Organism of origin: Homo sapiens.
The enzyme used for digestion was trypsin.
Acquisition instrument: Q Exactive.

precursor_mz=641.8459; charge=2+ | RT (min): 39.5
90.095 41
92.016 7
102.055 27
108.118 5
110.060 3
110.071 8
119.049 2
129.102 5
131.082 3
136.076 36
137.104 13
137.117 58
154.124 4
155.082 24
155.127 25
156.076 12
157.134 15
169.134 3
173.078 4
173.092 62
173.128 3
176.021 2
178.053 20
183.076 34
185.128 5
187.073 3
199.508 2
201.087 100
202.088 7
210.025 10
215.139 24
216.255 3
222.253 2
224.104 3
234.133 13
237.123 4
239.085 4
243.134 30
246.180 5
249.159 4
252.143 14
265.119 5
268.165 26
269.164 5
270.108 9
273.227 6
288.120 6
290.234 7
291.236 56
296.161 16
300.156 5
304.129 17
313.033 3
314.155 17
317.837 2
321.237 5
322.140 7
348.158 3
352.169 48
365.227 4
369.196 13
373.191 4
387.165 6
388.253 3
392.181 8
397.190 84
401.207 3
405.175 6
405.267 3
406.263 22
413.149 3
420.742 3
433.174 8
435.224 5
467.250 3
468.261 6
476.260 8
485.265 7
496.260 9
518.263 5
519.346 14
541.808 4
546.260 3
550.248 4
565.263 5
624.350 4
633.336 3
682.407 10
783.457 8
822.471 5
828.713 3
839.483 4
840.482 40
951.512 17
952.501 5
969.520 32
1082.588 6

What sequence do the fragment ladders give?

Since the precursor at m/z 641.8459 has charge 2+, its neutral mass is 1281.677 Da.

y series read C-terminus first; origin at water plus a proton (19.018):
y1 155.127: +136.109 = K(+8.01)
y2 291.236: +136.109 = K(+8.01)
y3 406.263: +115.027 = D
y4 519.346: +113.083 = L/I
y5 682.407: +163.061 = Y
y6 783.457: +101.050 = T
y7 840.482: +57.025 = G
y8 969.520: +129.038 = E
From the last y ion up to MH+: 313.16 = a gap, not read here

That gives [313.16 Da]EGTYLDK[+8.0142]K[+8.0142]; these steps do not settle the rest. Read L as L or I.

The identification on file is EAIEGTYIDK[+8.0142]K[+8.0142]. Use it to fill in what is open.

Gap 313.16 -> EAI (313.164)
Calculated mass 1281.679 Da; observed 1281.677 Da.

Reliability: very high
What each peak is:
| m/z | ion |
|---|---|
| 155.127 | y1 |
| 291.236 | y2 |
| 406.263 | y3 |
| 519.346 | y4 |
| 682.407 | y5 |
| 783.457 | y6 |
| 840.482 | y7 |
| 420.742 | y7^2 |
| 969.520 | y8 |
| 485.265 | y8^2 |
| 541.808 | y9^2 |
| 201.087 | b2 |
| 137.117 | y1-18 |
| 273.227 | y2-18 |
| 388.253 | y3-18 |
| 822.471 | y7-18 |
| 951.512 | y8-18 |
| 952.501 | y8-17 |
| 476.260 | y8-18^2 |
| 183.076 | b2-18 |
| 296.161 | b3-18 |
| 102.055 | a1 |
| 173.092 | a2 |
| 633.336 | prec-17^2 |
| 157.134 | internal-AI-28 |
| 185.128 | internal-AI |
| 187.073 | internal-EG |
| 215.139 | internal-IE-28 |
| 237.123 | internal-TY-28 |
| 243.134 | internal-IE |
| 252.143 | internal-DK[+8.0142] |
| 265.119 | internal-TY |
| 270.108 | internal-EGT-18 |
| 288.120 | internal-EGT |
| 300.156 | internal-IEG |
| 304.129 | internal-GTY-18 |
| 322.140 | internal-GTY |
| 365.227 | internal-IDK[+8.0142] |
| 392.181 | internal-YID |
| 435.224 | internal-GTYI |
| 136.076 | immonium Y |
| 202.088 | b2 isotope |